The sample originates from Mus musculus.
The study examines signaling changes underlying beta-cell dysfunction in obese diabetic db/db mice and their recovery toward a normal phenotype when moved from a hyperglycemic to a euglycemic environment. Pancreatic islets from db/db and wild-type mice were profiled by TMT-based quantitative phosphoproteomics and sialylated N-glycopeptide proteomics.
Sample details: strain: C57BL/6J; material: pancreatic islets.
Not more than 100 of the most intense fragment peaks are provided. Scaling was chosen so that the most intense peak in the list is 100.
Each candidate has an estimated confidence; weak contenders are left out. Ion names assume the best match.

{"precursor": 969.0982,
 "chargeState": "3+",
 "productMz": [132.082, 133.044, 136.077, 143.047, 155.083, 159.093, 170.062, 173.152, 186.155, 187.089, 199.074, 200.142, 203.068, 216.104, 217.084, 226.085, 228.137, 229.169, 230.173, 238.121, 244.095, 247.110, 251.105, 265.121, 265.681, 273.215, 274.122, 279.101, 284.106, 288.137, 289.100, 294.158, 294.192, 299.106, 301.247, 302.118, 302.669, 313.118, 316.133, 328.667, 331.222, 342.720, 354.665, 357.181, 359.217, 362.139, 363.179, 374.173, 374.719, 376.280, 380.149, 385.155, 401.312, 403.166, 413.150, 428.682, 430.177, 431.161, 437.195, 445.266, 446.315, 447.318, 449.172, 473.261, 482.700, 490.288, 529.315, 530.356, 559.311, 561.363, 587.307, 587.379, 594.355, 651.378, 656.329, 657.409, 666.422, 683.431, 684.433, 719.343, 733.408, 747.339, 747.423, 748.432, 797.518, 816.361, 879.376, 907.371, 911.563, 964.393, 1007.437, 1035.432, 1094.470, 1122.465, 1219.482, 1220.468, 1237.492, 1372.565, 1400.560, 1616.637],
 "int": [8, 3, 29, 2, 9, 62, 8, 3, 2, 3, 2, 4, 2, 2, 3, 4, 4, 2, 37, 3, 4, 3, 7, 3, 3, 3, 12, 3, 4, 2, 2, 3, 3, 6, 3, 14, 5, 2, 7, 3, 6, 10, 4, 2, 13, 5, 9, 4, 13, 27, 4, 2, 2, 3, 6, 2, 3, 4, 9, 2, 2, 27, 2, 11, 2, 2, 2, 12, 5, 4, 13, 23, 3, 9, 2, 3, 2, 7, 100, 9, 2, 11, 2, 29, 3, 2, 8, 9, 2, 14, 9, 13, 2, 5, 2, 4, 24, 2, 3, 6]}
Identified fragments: 376.280 is y1 | 447.318 is y2 | 594.355 is y3 | 651.378 is y4 | 748.432 is y5 | 374.719 is y5++ | 359.217 is b1 | 473.261 is b2 | 587.307 is b3 | 747.339 is b4 | 907.371 is b5 | 964.393 is b6 | 1035.432 is b7 | 1122.465 is b8 | 530.356 is y3-CH4SO | 587.379 is y4-CH4SO | 684.433 is y5-CH4SO | 342.720 is y5-CH4SO++ | 797.518 is y6-CH4SO | 911.563 is y7-CH4SO | 1219.482 is b9-NH3 | 331.222 is a1 | 445.266 is a2 | 559.311 is a3 | 719.343 is a4 | 879.376 is a5 | 1007.437 is a7 | 1094.470 is a8 | 216.104 is internal-GAS | 289.100 is internal-C[+57.0215]GA | 302.118 is internal-PGM[+15.9949] | 357.181 is internal-ENI | 362.139 is internal-YTD-H2O | 380.149 is internal-YTD | 385.155 is internal-TDW-H2O | 403.166 is internal-TDW | 413.150 is internal-DWE-H2O | 430.177 is internal-WEN | 431.161 is internal-DWE | 133.044 is immonium C(cam) | 136.077 is immonium Y | 159.093 is immonium W | 230.173 is tag ion
Top candidate: [+229.1629]-ENNC[+57.0215]C[+57.0215]GASNYTDWENIPGM[+15.9949]AK[+229.1629] 90%
Modified residues: a TMT 6/10/11-plex tag on the N-terminus, carbamidomethylation on C4, carbamidomethylation on C5, oxidation on M19 and a TMT 6/10/11-plex tag on K21
Chemical formula: C115[13C]8H187N31[15N]2O42S3
Precursor error: -5.3 ppm
Intensity explained: 70%
Bonds covered: 13 of 20
Source protein: CD63 antigen (Cd63, P41731)
Order taken from the database: N9-I16